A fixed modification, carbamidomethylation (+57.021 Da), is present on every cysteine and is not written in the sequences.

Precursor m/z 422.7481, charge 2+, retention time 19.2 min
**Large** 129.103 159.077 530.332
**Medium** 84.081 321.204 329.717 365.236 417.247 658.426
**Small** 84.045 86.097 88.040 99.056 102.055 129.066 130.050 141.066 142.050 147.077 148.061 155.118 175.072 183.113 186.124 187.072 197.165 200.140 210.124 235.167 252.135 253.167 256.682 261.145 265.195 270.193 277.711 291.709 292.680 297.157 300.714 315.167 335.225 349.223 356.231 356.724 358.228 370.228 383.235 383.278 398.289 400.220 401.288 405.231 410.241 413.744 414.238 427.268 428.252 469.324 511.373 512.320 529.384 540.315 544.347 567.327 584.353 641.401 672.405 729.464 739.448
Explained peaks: imm(E-H2O) at 84.045, imm(K-NH3) at 84.081, imm(L/I) at 86.097, a1 at 88.040, imm(E) at 102.055, y1-H2O at 130.050, y1 at 148.061, a2 at 159.077, b2 at 187.072, internal AK at 200.140, y2 at 261.145, internal LR at 270.193, b5(2+) at 292.680, b3-H2O at 297.157, b3 at 315.167, y5-NH3(2+) at 321.204, y5(2+) at 329.717, b6(2+) at 349.223, y6-H2O(2+) at 356.231, y6-NH3(2+) at 356.724, y6(2+) at 365.236, internal LRL at 383.278, internal KLR at 398.289, y3-NH3 at 400.220, b4-H2O at 410.241, parent-H2O(2+) at 413.744, parent-NH3(2+) at 414.238, y3 at 417.247, b4 at 428.252, internal AKLR at 469.324, internal KLRL at 511.373, y4-H2O at 512.320, y4 at 530.332, b5-NH3 at 567.327, b5 at 584.353, y5-NH3 at 641.401, y5 at 658.426, y6 at 729.464
Suggested sequence: DAKLRLE (very high)
Elemental formula: C36H65N11O12
Theoretical neutral mass: 843.4814 Da
Precursor mass error: +0.3 ppm
Explained intensity: 72%
Cleavages seen: 6 of 6
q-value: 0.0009
Observed mass: 843.482 Da
Order not shown by the fragments: none

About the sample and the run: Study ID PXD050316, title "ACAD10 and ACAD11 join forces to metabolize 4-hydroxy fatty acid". Derived from Homo sapiens. Experimental condition: material: cell lysate affinity pull-down; extract: anti-HA pull-down. The proteins had been digested by Glu-C. Fragmentation was carried out by HCD, with Orbitrap Fusion Lumos as the instrument.